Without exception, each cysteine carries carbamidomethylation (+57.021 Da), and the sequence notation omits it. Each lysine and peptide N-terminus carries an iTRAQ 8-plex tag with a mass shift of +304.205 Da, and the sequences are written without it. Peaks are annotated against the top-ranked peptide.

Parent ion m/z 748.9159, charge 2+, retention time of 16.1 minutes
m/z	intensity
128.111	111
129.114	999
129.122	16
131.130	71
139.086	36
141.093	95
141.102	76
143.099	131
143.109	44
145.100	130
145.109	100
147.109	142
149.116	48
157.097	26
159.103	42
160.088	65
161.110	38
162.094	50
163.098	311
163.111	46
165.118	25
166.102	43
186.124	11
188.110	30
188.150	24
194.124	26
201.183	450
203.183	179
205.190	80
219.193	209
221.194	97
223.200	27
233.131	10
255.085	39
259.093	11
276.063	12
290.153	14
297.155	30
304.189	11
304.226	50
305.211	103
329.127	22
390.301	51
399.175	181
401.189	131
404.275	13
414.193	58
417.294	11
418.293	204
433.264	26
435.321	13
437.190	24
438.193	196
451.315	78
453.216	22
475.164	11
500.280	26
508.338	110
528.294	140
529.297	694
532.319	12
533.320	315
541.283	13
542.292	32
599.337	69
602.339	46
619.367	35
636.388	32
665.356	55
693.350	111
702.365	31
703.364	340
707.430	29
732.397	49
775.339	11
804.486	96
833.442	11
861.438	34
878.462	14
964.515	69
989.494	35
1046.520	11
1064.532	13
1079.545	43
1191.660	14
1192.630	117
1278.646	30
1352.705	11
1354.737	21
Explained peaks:
y1: 451.315
y2: 508.338
y3: 636.388
y4: 707.430
y5: 804.486
y6: 964.515
y7: 1079.545
b1: 418.293
b2: 533.320
b3: 693.350
b5: 861.438
b6: 989.494
b7: 1046.520
y3-NH3: 619.367
a1: 390.301
a3: 665.356
a5: 833.442
whole tag: 305.211
Putative peptide: LDCPAQGK
Estimated confidence: 99%
Runners-up: n/a
Molecular formula: C50[13C]14H109N17[15N]2O19S; Calculated mass: 1495.8278 Da; Precursor error: -7.1 ppm; Explained intensity: 18%; Bonds covered: 7 of 7; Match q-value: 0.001; Protein's organism: Microcystis aeruginosa; Residues whose order the peaks leave open: none

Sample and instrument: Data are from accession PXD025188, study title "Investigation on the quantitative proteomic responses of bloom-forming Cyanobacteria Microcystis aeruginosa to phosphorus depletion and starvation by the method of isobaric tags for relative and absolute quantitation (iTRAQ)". The sample under study is from Microcystis aeruginosa. Experimental condition: strain: FACHB-905; material: cells; medium: BG-11 with varied phosphorus; time: 7 days; mixed conditions: phosphorus 5.4 mg/L (2 replicates), 0.054 mg/L (3 replicates), 0 mg/L (3 replicates); fraction: SCX fraction 7. Enzyme used for proteolysis: trypsin. Acquisition: HCD on Q Exactive HF.